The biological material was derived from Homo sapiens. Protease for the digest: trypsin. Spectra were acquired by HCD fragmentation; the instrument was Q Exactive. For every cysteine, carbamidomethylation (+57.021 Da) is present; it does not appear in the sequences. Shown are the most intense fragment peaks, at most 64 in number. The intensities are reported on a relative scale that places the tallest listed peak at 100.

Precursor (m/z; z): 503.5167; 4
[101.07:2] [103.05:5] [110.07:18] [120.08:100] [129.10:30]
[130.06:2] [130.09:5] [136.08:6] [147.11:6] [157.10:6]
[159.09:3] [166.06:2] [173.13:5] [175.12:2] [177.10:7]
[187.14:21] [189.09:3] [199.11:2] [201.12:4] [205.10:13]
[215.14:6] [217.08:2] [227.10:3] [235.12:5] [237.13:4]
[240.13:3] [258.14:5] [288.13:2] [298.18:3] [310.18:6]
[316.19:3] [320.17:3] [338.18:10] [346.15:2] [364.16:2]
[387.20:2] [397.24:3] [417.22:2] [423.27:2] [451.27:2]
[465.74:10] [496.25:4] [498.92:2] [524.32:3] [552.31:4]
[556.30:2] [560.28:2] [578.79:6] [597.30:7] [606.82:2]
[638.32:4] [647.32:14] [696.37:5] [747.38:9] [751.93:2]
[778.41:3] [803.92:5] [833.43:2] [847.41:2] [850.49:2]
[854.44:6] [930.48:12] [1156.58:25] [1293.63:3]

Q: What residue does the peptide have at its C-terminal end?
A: Lysine, K.

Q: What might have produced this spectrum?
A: FGVTITVHPEPHVTWYK - confident, 99%

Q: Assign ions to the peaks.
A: 110.07 [Imm-H], 120.08 [Imm-F], 129.10 [y1-H2O], 130.09 [y1-NH3], 136.08 [Imm-Y], 147.11 [y1], 157.10 [internal GV], 159.09 [Imm-W], 173.13 [internal VT-CO], 177.10 [a2], 187.14 [internal TI-CO], 199.11 [internal PE-CO], 201.12 [internal VT], 205.10 [b2], 215.14 [internal TI], 227.10 [internal PE], 235.12 [internal HP], 237.13 [internal VH], 240.13 [internal GVT-H2O], 258.14 [internal GVT], 288.13 [internal TW], 298.18 [internal TIT-H2O], 310.18 [y2], 316.19 [internal TIT], 320.17 [internal TVH-H2O], 338.18 [internal TVH], 346.15 [internal HPE-H2O], 364.16 [internal HPE], 387.20 [b4-H2O], 417.22 [y6++], 451.27 [internal ITVH], 465.74 [y7++], 496.25 [y3], 560.28 [internal PEPHV], 578.79 [y9++], 597.30 [y4], 638.32 [y10-H2O++], 647.32 [y10++], 696.37 [y5], 747.38 [y12++], 803.92 [y13++], 833.43 [y6], 854.44 [y14++], 930.48 [y7], 1156.58 [y9], 1293.63 [y10]

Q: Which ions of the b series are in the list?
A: b2.

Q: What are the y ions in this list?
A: y1, y2, y3, y4, y5, y6, y7, y9, y10, y12, y13 and y14.